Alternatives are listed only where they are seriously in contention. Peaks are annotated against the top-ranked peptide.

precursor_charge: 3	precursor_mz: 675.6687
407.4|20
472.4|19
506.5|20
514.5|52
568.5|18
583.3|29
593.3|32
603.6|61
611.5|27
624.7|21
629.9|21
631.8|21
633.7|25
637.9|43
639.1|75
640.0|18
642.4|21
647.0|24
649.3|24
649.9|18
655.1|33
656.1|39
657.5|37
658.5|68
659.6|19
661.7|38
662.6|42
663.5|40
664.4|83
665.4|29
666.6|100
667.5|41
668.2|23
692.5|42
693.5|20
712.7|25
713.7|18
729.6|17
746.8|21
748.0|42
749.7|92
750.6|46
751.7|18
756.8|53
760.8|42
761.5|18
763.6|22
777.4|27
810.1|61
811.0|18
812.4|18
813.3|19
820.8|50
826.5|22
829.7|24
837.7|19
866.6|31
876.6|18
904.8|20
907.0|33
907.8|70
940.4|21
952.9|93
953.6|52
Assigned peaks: {"407.4": "y3 +LFK", "506.5": "y4 +V", "692.5": "y6 +DA", "749.7": "y7 +G", "820.8": "y8 +A", "649.3": "y12++", "756.8": "y14++ +SQ", "813.3": "y15++ +L", "514.5": "b5", "729.6": "b7 +SQ", "876.6": "b8 +M(ox)", "603.6": "b11++ +AEE", "639.1": "b12++ +A", "760.8": "b15++ +GDA", "810.1": "b16++ +V", "866.6": "b17++ +L", "940.4": "b18++ +F", "693.5": "y6 M+1", "750.6": "y7 M+1"}
Possible sequences: {"LESALSQM(ox)AEEAGDAVLFK": "99%"}
Mods: oxidation on M8
Chemical formula: C87H141N21O32S
Calculated monoisotopic mass: 2023.9772 Da
Precursor mass error: +3.5 ppm
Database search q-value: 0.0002
Order taken from the database: L1-A4, S6-Q7, A9-E11, D14-A15

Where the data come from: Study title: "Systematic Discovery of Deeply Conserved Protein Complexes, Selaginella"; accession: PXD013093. The sample is from Selaginella moellendorffii. Experimental condition: run type: fraction series; material: green tissue; extract: native protein extract, size exclusion chromatography; fraction: SEC fraction 12. The protease here was trypsin. Instrument of acquisition: Orbitrap Fusion Lumos. Low-resolution MS/MS; allow 0.5 m/z on fragment masses.